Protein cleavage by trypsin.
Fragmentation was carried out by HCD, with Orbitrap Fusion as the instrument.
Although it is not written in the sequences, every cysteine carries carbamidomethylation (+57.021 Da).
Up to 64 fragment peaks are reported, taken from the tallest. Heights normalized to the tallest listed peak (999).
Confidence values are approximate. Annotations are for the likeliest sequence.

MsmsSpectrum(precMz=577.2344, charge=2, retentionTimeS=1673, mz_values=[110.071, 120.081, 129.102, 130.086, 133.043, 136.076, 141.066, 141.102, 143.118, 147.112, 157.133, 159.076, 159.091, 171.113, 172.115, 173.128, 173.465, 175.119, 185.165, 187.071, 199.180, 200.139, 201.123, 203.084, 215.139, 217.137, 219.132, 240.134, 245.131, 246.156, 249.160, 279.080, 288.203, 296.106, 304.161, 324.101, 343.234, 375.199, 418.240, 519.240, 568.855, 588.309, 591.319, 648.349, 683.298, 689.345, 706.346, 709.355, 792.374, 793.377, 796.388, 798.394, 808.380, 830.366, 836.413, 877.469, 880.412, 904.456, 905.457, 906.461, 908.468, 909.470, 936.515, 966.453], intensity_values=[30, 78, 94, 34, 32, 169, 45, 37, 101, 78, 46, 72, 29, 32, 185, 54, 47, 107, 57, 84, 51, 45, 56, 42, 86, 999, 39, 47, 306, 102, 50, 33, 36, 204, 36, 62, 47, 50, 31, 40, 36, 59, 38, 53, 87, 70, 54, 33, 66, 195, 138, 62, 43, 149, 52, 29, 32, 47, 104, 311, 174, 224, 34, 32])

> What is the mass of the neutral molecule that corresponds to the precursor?
The m/z less the proton mass (1.00728), all multiplied by 2, is 1152.454 Da.

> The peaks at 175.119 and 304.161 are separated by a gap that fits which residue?
The spacing comes out at 129.042. That corresponds to glutamate (E), residue mass 129.043.

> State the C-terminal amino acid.
R, arginine.

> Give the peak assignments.
mz,ion
120.08,immonium F
133.04,a1
136.08,immonium Y
175.12,y1
296.11,a2
304.16,y2
324.10,b2
683.30,y5
830.37,y6

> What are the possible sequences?
1. CYFSYEER - 98%